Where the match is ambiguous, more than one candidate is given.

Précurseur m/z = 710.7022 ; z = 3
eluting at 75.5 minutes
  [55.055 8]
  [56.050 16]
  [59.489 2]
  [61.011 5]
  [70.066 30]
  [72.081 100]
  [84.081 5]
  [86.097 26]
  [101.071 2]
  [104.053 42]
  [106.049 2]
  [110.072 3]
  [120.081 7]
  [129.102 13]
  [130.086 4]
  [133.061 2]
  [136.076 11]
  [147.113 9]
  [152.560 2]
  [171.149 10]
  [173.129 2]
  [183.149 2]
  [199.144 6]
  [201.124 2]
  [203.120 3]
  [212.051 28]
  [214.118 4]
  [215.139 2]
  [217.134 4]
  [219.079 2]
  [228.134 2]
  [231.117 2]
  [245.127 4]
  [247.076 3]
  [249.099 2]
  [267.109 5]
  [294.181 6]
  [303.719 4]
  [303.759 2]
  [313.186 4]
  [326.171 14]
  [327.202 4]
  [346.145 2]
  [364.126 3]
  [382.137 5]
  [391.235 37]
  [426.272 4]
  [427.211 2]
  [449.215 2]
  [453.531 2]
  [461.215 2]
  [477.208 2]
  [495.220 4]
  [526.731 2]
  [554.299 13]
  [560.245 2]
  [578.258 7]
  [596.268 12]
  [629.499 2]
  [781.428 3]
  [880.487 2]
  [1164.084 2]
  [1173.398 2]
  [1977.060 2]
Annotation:
147.113 → y1
294.181 → y2
391.235 → y3
554.299 → y4
781.428 → y6
880.487 → y7
267.109 → b2
382.137 → b3
495.220 → b4
596.268 → b5
461.215 → b8²⁺
526.731 → b9²⁺
129.102 → y1-H2O
130.086 → y1-NH3
249.099 → b2-H2O
364.126 → b3-H2O
477.208 → b4-H2O
578.258 → b5-H2O
171.149 → internal-VV-CO
199.144 → internal-VV
203.120 → internal-MV-CO
214.118 → internal-VN
215.139 → internal-IT
217.134 → internal-PF-CO
219.079 → internal-DM-CO
228.134 → internal-NL
231.117 → internal-MV
245.127 → internal-PF
247.076 → internal-DM
313.186 → internal-VVN
326.171 → internal-PID
327.202 → internal-VNL
346.145 → internal-DMV
426.272 → internal-VVNL
70.066 → P immonium
72.081 → V immonium
84.081 → K-NH3 immonium
86.097 → L/I immonium
104.053 → M immonium
110.072 → H immonium
120.081 → F immonium
136.076 → Y immonium
Match: EHDITPIDMVVVNLYPFK
Confidence in the match: very strong, 99%
Mods: none | Formula: C99H152N22O28S | Mass error: -0.9 ppm | Bonds covered: 12 of 17 | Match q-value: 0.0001 | Protein's organism: Fructobacillus tropaeoli | Stretches of unproven order: E1-H2, P6-D8, N13-L14

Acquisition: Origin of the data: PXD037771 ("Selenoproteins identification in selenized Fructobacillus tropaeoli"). Origin (species): Fructobacillus tropaeoli. The peptides come from proteins digested with trypsin. The spectra come from Q Exactive HF, and fragmentation was by HCD.